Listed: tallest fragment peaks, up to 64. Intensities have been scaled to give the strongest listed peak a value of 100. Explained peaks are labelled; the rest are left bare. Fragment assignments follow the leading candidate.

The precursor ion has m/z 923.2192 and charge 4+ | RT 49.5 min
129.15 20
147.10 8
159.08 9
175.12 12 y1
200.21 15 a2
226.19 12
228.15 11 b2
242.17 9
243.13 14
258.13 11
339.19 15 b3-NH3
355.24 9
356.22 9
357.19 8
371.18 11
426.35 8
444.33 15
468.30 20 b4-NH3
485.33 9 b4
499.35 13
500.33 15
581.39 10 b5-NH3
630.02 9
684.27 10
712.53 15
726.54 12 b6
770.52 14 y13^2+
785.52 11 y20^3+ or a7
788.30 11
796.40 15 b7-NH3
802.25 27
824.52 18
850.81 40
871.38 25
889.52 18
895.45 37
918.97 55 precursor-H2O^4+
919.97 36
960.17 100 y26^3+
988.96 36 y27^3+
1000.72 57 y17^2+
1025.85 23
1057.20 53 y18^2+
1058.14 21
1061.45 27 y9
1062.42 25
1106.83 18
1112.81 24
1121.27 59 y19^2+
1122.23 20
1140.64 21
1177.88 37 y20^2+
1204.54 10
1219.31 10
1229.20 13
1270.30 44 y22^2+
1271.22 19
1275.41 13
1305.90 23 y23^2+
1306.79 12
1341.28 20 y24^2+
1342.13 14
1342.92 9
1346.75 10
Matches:
- QVQELQSPVAAGQLQLTETEANHRAETESLQQR [0.90]
PTMs: none
Theoretical neutral mass: 3688.8405 Da
Precursor error: +2.0 ppm
Matched intensity: 49%
Cleavages seen: 14 of 32
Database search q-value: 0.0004
From protein: A kinase anchor protein 9 (Akap9, E9QQ10)
Location: 1283-1315
Measured neutral mass: 3688.848 Da
Order not shown by the fragments: Q1-V2, Q3-E4, L5-Q6, P8-V9, G12-Q13, T17-E20, A21-R24, A25-Q32

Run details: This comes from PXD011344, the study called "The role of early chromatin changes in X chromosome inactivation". Material from Mus musculus was analysed. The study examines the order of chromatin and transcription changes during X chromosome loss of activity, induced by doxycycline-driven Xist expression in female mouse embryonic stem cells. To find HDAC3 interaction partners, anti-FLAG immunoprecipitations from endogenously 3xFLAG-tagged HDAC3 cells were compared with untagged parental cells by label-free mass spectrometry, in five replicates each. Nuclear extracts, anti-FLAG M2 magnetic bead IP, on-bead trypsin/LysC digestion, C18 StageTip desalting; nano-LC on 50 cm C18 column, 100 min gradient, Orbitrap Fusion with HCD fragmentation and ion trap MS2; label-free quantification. Recorded for this sample: strain: TX1072 female embryonic stem cell line or derived clone; material: embryonic stem cell nuclear extract; extract: anti-FLAG immunoprecipitation, on-bead digest. The digestion used trypsin. MS2 spectra: HCD, acquired on Orbitrap Fusion. Expect fragment mass errors of up to 0.5 m/z.